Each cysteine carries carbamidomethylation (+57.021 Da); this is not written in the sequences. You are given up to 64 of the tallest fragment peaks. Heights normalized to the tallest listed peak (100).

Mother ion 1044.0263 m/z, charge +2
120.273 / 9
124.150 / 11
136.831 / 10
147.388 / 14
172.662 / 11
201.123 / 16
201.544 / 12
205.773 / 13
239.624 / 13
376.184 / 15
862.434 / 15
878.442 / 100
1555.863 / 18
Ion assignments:
| m/z | ion |
|---|---|
| 201.123 | a2 |
| 376.184 | b3 |
| 878.442 | y7 |
Sequences that fit:
1. DIFYSGSVLNLPQYQSQK, 60%
2. something else, 40%

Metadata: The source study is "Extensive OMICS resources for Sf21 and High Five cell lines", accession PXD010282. Organisms in this study: Spodoptera frugiperda and Trichoplusia ni. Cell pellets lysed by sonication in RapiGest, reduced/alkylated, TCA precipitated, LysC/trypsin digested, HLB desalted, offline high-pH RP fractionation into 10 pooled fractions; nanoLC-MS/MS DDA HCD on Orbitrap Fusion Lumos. Proteins were subjected to digestion with trypsin. Peaks come from MaxQuant's processed lists, in which most multiply charged fragments are given as 1+.